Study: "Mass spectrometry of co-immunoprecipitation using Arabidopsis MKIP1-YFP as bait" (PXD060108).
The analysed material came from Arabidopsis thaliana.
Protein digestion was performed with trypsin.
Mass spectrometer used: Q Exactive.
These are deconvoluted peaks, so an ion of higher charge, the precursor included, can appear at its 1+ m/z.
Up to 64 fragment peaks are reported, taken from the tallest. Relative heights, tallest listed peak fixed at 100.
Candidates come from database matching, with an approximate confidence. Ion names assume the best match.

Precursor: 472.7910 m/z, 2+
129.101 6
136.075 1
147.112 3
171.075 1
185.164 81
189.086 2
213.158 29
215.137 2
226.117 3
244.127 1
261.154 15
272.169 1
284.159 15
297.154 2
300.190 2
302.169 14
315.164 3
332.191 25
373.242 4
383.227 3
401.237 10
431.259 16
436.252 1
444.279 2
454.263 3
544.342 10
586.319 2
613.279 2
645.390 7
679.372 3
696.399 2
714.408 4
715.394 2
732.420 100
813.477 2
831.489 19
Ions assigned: y1 +K 147.112; y2 +N 261.154; y3 +A 332.191; y4 +V 431.259; y5 +L 544.342; y6 +T 645.390; y7 +S 732.420; y8 +V 831.489; b2 +IV 213.158; b3 +S 300.190; b4 +T 401.237; y1-H2O 129.101; y2-NH3 244.127; y3-NH3 315.164; y7-H2O 714.408; y7-NH3 715.394; y8-H2O 813.477; b4-H2O 383.227; a2 185.164; a4 373.242; internal ST-H2O 171.075; internal ST 189.086; internal TL 215.137; internal STL-H2O 284.159; internal STL 302.169
Peptide: IVSTLVANK [confident, 99%]
Chemical formula: C42H77N11O13; Monoisotopic mass: 943.5702 Da; Precursor mass error: -2.9 ppm; Explained intensity: 94%; Cleavages seen: 8 of 8; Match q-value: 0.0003; Neutral mass: 943.567 Da; Order not fixed by the main ion series: none